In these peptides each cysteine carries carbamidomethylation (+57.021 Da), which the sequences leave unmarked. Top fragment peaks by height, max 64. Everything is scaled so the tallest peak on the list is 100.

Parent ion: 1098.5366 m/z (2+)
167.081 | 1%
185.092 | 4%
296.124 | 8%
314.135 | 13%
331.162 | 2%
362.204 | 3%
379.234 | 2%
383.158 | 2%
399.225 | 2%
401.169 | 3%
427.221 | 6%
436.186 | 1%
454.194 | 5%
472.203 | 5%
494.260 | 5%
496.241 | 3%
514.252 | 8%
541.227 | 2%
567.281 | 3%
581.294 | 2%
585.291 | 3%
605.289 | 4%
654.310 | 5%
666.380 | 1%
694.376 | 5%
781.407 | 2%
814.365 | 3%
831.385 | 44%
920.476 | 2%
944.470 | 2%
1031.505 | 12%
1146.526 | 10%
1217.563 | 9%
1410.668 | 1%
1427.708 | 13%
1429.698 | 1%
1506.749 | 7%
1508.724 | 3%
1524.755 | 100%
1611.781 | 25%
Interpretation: ASPSEISPPLADSLPENESQK
Estimated confidence: 0.99
Runners-up: -
PTMs: none
Formula: C93H150N24O37
Matched intensity: 92%
Cleavages seen: 11 of 20
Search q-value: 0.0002
Measured neutral mass: 2195.059 Da
Identified fragments: 167.081 = internal SP-H2O, 185.092 = internal SP, 296.124 = internal PSE-H2O, 314.135 = internal PSE, 362.204 = y3, 379.234 = internal PPLA, 401.169 = internal SPSE, 427.221 = internal PSEI, 454.194 = b5-H2O, 472.203 = b5, 494.260 = internal PPLAD, 514.252 = internal PSEIS, 567.281 = b6-H2O, 581.294 = internal PPLADS, 585.291 = b6, 605.289 = y5, 654.310 = b7-H2O, 814.365 = y7-NH3, 831.385 = y7, 944.470 = y8, 1031.505 = y9, 1146.526 = y10, 1217.563 = y11, 1410.668 = y13-NH3, 1427.708 = y13, 1506.749 = y14-H2O, 1524.755 = y14, 1611.781 = y15

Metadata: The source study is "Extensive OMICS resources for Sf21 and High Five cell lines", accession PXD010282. Organisms in this study: Spodoptera frugiperda and Trichoplusia ni. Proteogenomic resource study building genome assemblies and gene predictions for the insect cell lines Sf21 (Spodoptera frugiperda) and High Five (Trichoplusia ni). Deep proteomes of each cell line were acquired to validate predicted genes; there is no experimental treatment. Recorded for this sample: strain: High Five; material: cells; extract: tryptic peptides, high pH reversed-phase prefractionated; method: MaxQuant Andromeda peak list, HCD FTMS. Proteins were digested with trypsin. The software merged each recognised isotope cluster into one peak at charge 1.